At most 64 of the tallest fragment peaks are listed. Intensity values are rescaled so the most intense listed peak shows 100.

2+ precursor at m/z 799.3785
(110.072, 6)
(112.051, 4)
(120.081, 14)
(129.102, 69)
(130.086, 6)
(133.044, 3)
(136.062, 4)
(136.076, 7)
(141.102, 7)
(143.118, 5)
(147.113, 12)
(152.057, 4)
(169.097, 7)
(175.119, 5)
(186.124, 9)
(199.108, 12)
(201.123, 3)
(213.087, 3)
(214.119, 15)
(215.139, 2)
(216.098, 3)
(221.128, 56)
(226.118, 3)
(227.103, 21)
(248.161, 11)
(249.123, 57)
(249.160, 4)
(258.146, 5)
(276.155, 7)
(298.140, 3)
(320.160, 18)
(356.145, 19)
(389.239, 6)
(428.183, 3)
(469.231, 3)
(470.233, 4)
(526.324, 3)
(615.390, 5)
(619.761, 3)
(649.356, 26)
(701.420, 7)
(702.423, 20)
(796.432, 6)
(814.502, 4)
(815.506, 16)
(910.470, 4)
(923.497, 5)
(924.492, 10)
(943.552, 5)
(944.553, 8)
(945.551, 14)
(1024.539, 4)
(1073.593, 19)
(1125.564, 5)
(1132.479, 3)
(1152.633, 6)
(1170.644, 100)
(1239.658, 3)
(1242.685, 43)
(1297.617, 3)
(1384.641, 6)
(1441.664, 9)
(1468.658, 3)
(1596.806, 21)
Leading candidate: (cam)-VGSGDTNNFPYLEK [fairly confident, 90%]
PTMs: carbamidomethylation on the N-terminus | Formula: C70H104N18O25 | Calculated mass: 1596.7420 Da | Error: +0.3 ppm | Bond coverage: 10 of 13 | Protein: N-acetylneuraminate-9-phosphate synthase (Nans, Q99J77) | Position in protein: 132-145 | Taxon: Mus musculus | Precursor neutral mass: 1596.742 Da
Assigned peaks: a1 at 129.102; y5 at 649.356; b2 at 214.119; immonium F at 120.081; y1 at 147.113; y13 at 1441.664; a2 at 186.124; immonium Y at 136.076; y2 at 276.155; y12 at 1384.641; y6 at 796.432; y1-NH3 at 130.086; y3 at 389.239; y9 at 1125.564; y2-H2O at 258.146; y7 at 910.470; y11 at 1297.617

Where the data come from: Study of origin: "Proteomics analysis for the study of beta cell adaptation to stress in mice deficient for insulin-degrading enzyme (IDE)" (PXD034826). The biological material was derived from Mus musculus. The sample: strain: NOD; material: pancreatic islets. The digestion used trypsin. The instrument in this experiment was timsTOF. The peak lists were processed by MaxQuant, which moves fragments of known charge to their 1+ m/z.